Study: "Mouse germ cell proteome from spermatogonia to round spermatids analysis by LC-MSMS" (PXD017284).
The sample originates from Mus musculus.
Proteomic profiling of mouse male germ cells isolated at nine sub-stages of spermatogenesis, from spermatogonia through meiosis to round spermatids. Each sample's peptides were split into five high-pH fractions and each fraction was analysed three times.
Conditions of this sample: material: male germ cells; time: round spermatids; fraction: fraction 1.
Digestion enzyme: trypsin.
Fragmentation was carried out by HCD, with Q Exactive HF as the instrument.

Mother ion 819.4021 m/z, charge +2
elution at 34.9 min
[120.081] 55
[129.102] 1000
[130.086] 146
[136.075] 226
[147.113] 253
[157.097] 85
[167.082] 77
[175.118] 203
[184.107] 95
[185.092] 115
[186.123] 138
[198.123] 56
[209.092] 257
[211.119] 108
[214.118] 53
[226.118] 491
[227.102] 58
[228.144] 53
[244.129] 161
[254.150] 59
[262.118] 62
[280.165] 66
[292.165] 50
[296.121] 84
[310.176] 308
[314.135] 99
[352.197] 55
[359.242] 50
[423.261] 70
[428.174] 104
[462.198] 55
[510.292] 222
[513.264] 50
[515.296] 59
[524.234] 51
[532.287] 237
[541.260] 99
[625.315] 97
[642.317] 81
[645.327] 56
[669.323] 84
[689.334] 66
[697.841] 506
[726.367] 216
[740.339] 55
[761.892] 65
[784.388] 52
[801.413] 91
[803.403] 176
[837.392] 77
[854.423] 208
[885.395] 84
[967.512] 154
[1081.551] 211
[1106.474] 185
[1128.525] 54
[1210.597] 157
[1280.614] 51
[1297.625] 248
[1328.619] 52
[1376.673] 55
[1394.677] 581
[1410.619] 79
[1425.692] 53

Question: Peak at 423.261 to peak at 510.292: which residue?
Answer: It works out to 87.031, which fits serine (S) (residue mass 87.032).

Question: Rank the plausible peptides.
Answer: DKPSENLQTDSLYK (0.99)

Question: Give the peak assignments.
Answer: 129.10 = y1-H2O | 130.09 = y1-NH3 | 136.08 = imm(Y) | 147.11 = y1 | 157.10 = int PS-CO | 167.08 = int PS-H2O | 185.09 = int PS | 226.12 = b2-H2O | 227.10 = b2-NH3 | 244.13 = b2 | 292.17 = y2-H2O | 296.12 = int PSE-H2O | 310.18 = y2 | 314.14 = int PSE | 423.26 = y3 | 428.17 = int PSEN | 510.29 = y4 | 541.26 = int PSENL | 625.32 = y5 | 669.32 = int PSENLQ | 689.33 = y12-NH3++ | 697.84 = y12++ | 726.37 = y6 | 761.89 = y13++ | 784.39 = b7 | 837.39 = y7-NH3 | 854.42 = y7 | 967.51 = y8 | 1081.55 = y9 | 1128.53 = b10 | 1210.60 = y10 | 1280.61 = y11-NH3 | 1297.63 = y11 | 1328.62 = b12 | 1376.67 = y12-H2O | 1394.68 = y12

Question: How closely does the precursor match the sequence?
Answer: Computed m/z 819.4045, giving -2.9 ppm error.

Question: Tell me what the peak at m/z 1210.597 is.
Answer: m/z 1210.597, ion y10, the last 10 residues (ENLQTDSLYK), charge 1+.

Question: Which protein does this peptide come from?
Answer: Single-pass membrane and coiled-coil domain-containing protein 2 (Smco2, Q9DA21), residues 48 to 61.

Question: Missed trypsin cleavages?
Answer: The peptide contains none.